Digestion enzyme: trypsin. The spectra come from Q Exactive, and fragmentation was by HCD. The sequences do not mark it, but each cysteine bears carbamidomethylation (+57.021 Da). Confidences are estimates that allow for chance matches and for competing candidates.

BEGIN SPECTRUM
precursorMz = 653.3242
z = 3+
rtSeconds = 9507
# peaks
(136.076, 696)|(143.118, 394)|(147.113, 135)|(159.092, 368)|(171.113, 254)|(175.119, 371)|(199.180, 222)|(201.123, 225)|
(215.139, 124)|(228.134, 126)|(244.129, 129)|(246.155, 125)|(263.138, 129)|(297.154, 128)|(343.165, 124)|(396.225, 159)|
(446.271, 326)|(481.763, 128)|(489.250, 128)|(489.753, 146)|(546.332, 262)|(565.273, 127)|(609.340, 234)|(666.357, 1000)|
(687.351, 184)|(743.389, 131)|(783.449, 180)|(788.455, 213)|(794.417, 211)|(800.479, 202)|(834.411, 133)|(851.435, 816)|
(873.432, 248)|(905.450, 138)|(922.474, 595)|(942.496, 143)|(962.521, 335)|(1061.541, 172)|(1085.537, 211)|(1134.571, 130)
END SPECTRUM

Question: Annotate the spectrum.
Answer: 136.08 Imm-Y, 159.09 Imm-W, 175.12 y1+, 201.12 internal SL, 244.13 internal KD, 246.16 y2+, 446.27 y4+, 609.34 y5+, 666.36 y6+, 687.35 b6+, 794.42 y7+, 834.41 y8-NH3+, 851.44 y8+, 873.43 b7+, 905.45 y9-NH3+, 922.47 y9+, 1085.54 y10+

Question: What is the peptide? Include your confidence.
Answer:
#1 MKDLQAWYAGQGYSLAR, 99%

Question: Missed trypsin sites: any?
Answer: 1 missed: after K2.

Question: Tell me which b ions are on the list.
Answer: b6 and b7.

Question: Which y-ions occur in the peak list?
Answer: y1, y2, y4, y5, y6, y7, y8, y9 and y10.

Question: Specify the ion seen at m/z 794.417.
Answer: That peak, m/z 794.417, is y7+: the last 7 residues (QGYSLAR), charge 1+.